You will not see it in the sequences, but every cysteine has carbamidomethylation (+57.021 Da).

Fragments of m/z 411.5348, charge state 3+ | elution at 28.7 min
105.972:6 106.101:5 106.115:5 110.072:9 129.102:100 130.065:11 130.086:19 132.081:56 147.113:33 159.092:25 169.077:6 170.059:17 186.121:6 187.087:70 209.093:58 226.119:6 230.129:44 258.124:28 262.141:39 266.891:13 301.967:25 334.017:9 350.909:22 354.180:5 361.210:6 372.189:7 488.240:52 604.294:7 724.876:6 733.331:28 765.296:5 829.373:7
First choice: AWGGKEENVDK (confident, 99%)
Modified residues: none
Molecular formula: C53H81N15O19
Calculated mass: 1231.5833 Da
Precursor mass error: -0.6 ppm
Explained intensity: 53%
Cleavages seen: 6 of 10
Neutral mass: 1231.583 Da
Order not shown by the fragments: A1-W2, G3-K5, E7-N8
Ions assigned:
147.113  y1
262.141  y2
361.210  y3
604.294  y5
733.331  y6
488.240  y9^2
258.124  b2
129.102  y1-H2O
130.086  y1-NH3
230.129  a2
372.189  internal GGKE
159.092  W immonium

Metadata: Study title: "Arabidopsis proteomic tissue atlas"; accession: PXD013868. Sampled organism(s): Arabidopsis thaliana. enzyme=trypsin. Tandem mass spectra were obtained on Q Exactive HF by means of HCD fragmentation.